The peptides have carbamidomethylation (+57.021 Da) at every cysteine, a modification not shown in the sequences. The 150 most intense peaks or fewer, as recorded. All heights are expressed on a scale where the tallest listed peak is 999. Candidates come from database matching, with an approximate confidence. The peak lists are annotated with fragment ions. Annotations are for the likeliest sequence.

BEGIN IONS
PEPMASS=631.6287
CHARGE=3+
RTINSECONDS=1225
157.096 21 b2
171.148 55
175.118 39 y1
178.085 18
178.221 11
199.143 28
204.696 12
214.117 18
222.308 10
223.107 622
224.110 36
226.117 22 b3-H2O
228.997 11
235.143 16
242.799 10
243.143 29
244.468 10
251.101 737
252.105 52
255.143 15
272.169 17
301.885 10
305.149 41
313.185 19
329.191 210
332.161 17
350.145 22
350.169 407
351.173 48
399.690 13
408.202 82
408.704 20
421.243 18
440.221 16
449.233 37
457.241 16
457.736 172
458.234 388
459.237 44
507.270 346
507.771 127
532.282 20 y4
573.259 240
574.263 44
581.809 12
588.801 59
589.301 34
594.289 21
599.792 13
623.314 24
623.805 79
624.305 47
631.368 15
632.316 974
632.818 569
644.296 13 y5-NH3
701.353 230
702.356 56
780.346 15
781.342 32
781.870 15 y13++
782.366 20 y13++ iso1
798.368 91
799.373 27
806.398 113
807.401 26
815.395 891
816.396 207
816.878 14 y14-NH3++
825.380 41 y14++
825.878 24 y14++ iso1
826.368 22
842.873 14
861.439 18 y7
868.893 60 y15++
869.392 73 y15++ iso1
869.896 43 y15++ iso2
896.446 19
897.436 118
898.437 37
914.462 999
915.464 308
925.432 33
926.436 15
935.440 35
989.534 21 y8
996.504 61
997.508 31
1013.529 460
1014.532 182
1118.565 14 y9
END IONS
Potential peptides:
  GVSSDEEAEKTVENKDR 90%
Modified residues: none; Chemical formula: C75H125N23O34; Precursor mass error: -6.2 ppm; Organism: Flavobacterium johnsoniae; Observed mass: 1891.864 Da; Residues whose order the peaks leave open: G1-V2, D5-A8, T11-E13, N14-D16
Probably mixed in: SYVVNKDEGPR [z=2] - b2 251.101, y2 272.169, y3 329.191, b3 350.169, y4 458.234, y5 573.259, y6 701.353, b7 806.398, y7 815.395, y8 914.462, b8 935.440, y9 1013.529

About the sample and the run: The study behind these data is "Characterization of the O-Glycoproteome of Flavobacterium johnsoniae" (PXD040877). Species sampled: Flavobacterium johnsoniae UW101. Proteolysis was carried out with trypsin. The instrument in this experiment was Orbitrap Fusion Lumos.